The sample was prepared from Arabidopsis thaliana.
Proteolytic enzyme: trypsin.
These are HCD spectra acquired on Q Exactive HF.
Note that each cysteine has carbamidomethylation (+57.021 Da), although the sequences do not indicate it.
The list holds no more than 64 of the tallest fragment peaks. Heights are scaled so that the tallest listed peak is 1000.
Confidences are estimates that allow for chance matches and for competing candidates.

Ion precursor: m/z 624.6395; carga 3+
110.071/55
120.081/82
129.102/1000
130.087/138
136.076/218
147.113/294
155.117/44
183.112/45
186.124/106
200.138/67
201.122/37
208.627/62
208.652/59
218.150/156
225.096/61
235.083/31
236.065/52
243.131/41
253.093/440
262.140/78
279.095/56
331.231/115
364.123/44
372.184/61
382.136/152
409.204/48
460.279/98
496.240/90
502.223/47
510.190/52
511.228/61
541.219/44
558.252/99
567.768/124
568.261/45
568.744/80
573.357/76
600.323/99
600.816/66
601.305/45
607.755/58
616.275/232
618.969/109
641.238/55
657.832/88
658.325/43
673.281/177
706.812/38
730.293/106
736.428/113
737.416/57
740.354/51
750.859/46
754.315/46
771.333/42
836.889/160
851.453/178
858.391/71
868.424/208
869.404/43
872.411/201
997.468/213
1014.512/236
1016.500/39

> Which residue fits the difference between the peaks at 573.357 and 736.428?
Here the gap is 163.071, a match for tyrosine (Y) with its residue mass of 163.063.

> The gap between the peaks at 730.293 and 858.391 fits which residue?
Peak-to-peak difference 128.098; matches lysine (K), residue mass 128.095.

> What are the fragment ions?
147.113: y1+ +K; 218.150: y2+ +A; 331.231: y3+ +L; 460.279: y4+ +E; 573.357: y5+ +I; 736.428: y6+ +Y; 851.453: y7+ +D; 1014.512: y8+ +Y; 600.323: y10++ +GK; 657.832: y11++ +D; 750.859: y13++ +AD; 836.889: y15++ +GD; 872.411: y16++ +A; 200.138: b2+ +KA; 372.184: b4+ +GD; 558.252: b6+ +AD; 673.281: b7+ +D; 730.293: b8+ +G; 858.391: b9+ +K; 511.228: b10++ +Y; 568.744: b11++ +D; 706.812: b13++ +YI; 771.333: b14++ +E; 129.102: y1-H2O+; 130.087: y1-NH3+; 201.122: y2-NH3+; 183.112: b2-NH3+; 120.081: b3-H2O++; 541.219: b6-NH3+; 502.223: b10-H2O++; 618.969: precursor-NH3+++; 186.124: internal GK; 243.131: internal IE; 279.095: internal YD; 136.076: immonium Y

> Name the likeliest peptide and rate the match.
1. KAGDADDGKYDYIELAK (confidence 99%)

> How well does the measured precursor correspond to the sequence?
Error +1.0 ppm vs. calculated m/z 624.6389.

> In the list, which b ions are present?
b2, b4, b6, b7, b8, b9, b10, b11, b13 and b14.

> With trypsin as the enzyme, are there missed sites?
The enzyme failed to cut after K1 and K9, giving a count of 2.

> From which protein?
ATP-dependent DNA helicase 2 subunit KU70 (KU70, Q9FQ08), residues 565 to 581.